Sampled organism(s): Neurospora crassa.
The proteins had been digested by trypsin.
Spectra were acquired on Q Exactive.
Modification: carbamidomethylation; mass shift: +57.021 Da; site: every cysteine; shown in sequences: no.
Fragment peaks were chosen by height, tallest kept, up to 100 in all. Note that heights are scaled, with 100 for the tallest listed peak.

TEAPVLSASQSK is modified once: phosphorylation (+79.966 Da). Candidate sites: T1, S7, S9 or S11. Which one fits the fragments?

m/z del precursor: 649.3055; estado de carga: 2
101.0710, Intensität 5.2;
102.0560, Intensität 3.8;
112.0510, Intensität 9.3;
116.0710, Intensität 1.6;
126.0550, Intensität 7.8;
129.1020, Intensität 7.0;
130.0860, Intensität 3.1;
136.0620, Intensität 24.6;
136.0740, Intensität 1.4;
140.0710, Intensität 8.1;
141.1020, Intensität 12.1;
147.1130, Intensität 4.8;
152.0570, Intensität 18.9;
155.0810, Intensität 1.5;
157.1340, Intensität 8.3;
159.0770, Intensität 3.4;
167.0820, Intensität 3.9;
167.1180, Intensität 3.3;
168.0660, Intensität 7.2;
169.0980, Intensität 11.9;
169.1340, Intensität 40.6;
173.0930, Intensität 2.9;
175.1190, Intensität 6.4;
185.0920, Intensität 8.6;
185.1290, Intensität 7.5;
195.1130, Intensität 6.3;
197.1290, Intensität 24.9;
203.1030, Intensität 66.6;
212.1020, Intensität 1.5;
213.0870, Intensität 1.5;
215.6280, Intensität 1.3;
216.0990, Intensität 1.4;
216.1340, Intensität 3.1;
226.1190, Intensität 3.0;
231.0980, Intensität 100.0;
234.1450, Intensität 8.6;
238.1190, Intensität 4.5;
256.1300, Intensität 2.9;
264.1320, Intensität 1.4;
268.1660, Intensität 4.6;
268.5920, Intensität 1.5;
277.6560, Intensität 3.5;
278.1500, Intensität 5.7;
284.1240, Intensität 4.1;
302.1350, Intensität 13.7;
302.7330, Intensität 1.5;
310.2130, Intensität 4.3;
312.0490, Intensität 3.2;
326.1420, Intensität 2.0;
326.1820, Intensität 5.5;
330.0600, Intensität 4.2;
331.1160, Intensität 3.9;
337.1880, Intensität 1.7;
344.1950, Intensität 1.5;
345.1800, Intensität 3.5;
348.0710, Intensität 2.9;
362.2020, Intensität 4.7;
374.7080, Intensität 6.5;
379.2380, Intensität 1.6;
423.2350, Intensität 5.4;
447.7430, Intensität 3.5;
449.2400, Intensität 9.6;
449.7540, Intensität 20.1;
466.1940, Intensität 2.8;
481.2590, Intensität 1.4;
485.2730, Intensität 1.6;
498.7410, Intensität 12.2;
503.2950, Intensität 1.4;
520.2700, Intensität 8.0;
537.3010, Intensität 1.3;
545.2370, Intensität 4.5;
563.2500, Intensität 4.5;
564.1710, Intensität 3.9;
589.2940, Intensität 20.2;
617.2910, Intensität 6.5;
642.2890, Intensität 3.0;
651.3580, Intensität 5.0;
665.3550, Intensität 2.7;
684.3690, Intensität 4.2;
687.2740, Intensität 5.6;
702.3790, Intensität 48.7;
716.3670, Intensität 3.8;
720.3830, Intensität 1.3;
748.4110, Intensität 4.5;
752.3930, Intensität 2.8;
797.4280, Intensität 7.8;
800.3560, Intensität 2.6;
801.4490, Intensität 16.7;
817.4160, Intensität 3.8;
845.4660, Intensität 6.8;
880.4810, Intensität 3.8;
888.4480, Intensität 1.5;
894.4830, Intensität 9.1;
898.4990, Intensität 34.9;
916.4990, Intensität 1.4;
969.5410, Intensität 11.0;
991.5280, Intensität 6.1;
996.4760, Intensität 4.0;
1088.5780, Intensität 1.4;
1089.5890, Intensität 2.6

It is S7, and not S9, that fits y4 at 449.2400 and y5 at 520.2700. It is S7, and not S11, that fits y2 at 234.1450, y4 at 449.2400 and y5 at 520.2700. Compatible with b2 at 231.0980, b3 at 302.1350 and y9^2 at 498.7410: S7. Not compatible: T1. The modification sits at S7, so the peptide is TEAPVLS[+79.9663]ASQSK.

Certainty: confident
Explained peaks: 101.0710 [imm. Q]; 102.0560 [imm. E]; 129.1020 [y1-18]; 130.0860 [y1-17]; 141.1020 [internal AP-28]; 147.1130 [y1]; 159.0770 [internal AS]; 169.0980 [internal AP]; 169.1340 [internal PV-28]; 197.1290 [internal PV]; 203.1030 [a2]; 213.0870 [b2-18]; 216.0990 [internal SQ]; 216.1340 [y2-18]; 231.0980 [b2]; 234.1450 [y2]; 268.1660 [internal APV]; 284.1240 [b3-18]; 302.1350 [b3]; 310.2130 [internal PVL]; 344.1950 [y3-18]; 345.1800 [y3-17]; 362.2020 [y3]; 449.2400 [y4]; 449.7540 [y9-98^2]; 485.2730 [y10-98^2]; 498.7410 [y9^2]; 520.2700 [y5]; 589.2940 [y6-98]; 687.2740 [y6]; 702.3790 [y7-98]; 800.3560 [y7]; 801.4490 [y8-98]; 898.4990 [y9-98]; 969.5410 [y10-98]; 996.4760 [y9]